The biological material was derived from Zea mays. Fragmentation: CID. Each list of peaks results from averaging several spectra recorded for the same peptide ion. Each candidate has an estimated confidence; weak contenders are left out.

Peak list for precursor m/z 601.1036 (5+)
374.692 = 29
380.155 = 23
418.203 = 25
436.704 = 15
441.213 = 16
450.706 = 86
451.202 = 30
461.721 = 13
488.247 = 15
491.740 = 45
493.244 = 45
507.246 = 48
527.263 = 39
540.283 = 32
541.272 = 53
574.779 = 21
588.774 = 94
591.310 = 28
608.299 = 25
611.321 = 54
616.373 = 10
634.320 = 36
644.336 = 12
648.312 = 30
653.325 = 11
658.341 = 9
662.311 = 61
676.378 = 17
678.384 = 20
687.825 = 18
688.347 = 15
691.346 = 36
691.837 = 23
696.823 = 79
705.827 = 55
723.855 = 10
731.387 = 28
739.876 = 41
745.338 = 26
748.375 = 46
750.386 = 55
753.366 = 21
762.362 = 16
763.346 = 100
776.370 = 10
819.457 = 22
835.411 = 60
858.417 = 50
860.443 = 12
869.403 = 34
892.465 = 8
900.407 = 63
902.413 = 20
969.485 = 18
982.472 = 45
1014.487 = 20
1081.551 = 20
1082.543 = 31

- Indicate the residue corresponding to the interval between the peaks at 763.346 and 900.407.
  Gap 137.061: histidine (H), residue mass 137.059.

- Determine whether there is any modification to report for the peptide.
  Yes, report carbamidomethylation on C3.

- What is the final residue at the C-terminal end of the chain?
  R = arginine.

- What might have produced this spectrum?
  {"RAC[+57.0215]VFEHIYFSLPNSVVFSHAVHER": "99%"}

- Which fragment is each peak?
  y3 (441.213) | y4 (540.283) | y5 (611.321) | y6 (748.375) | y6^2 (374.692) | y7 (835.411) | y7^2 (418.203) | y8 (982.472) | y8^2 (491.740) | y9 (1081.551) | y9^2 (541.272) | y12^2 (691.346) | y13^2 (739.876) | b6 (763.346) | b7 (900.407) | b7^2 (450.706) | b8^2 (507.246) | b9^2 (588.774) | b10^2 (662.311) | b11^2 (705.827) | b12^2 (762.362) | b6-18 (745.338) | b11-18^2 (696.823) | b12-18^2 (753.366) | b15-18^2 (902.413) | int. FEHI (527.263) | int. PNSVVF (644.336) | b7^2+i (451.202) | y12^2+i (691.837)

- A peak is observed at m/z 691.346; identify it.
  mz=691.346; ion=y12^2; description=the last 12 residues (NSVVFSHAVHER), charge 2+

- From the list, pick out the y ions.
  y3, y4, y5, y6, y7, y8, y9, y12 and y13.

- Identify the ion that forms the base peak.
  The ion observed at m/z 763.346 is b6. It represents the first 6 residues (RACVFE), charge 1+.